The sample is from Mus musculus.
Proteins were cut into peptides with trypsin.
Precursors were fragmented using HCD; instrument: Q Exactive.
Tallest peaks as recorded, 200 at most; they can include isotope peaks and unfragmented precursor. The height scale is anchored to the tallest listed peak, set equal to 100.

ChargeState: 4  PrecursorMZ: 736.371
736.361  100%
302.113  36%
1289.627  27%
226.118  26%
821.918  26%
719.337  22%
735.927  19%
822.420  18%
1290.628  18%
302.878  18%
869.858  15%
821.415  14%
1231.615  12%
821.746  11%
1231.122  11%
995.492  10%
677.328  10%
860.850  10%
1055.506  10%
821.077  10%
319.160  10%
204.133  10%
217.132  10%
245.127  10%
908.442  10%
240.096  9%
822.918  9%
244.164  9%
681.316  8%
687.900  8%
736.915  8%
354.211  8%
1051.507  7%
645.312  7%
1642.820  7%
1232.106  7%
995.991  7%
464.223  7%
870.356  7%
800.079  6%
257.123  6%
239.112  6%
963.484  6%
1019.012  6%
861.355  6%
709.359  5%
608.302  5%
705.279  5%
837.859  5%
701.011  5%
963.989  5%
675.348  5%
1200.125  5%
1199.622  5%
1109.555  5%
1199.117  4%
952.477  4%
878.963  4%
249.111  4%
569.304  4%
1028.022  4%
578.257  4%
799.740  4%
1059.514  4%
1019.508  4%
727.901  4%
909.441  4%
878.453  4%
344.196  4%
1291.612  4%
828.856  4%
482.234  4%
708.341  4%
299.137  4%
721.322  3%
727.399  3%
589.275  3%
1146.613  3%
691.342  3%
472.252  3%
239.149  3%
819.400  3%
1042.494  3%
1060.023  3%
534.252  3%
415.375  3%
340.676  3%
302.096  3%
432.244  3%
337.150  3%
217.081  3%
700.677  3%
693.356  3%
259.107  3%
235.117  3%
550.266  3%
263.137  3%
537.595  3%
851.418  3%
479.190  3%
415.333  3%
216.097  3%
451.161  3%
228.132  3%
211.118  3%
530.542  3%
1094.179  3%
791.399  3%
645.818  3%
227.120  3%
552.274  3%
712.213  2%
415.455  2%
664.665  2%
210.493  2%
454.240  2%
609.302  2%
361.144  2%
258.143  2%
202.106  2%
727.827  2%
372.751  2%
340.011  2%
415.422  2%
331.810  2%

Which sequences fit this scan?
QQPQPFVQSM[Oxidation]LPQKPHFGAVEETFR (confidence 99%)

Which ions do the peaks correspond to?
int GAV 228.13 | b2-H2O 239.11 | b2-NH3 240.10 | b2 257.12 | b3-NH3 337.15 | int PFV 344.20 | int PQK 354.21 | a4 454.24 | b4-H2O 464.22 | int QPFV 472.25 | b4 482.23 | y4 552.27 | int PQPFV 569.30 | y11 2+ 645.31 | y11 2+ M+1 645.82 | y5 681.32 | b6-H2O 708.34 | y12 2+ 709.36 | precursor 4+ 736.36 | y21 3+ 821.08 | y21 3+ M+1 821.42 | y21 3+ M+2 821.75 | y14 2+ 821.92 | y14 2+ M+1 822.42 | y14 2+ M+2 822.92 | y7 851.42 | y15 2+ 878.45 | y8 908.44 | y8 M+1 909.44 | y17-CH4SO 2+ 963.48 | y17-CH4SO 2+ M+1 963.99 | y17 2+ 995.49 | y17 2+ M+1 995.99 | y9 1055.51 | y18 2+ 1059.51 | y18 2+ M+1 1060.02 | y21-CH4SO 2+ 1199.12 | y21-CH4SO 2+ M+1 1199.62 | y21-CH4SO 2+ M+2 1200.13 | y21 2+ 1231.12 | y21 2+ M+1 1231.62 | y21 2+ M+2 1232.11 | y11 1289.63 | y11 M+1 1290.63 | y14 1642.82

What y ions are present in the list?
y4, y5, y7, y8, y9, y11, y12, y14, y15, y17, y18 and y21.

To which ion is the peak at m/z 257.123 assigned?
m/z 257.123 = b2; the first 2 residues (QQ), charge 1+.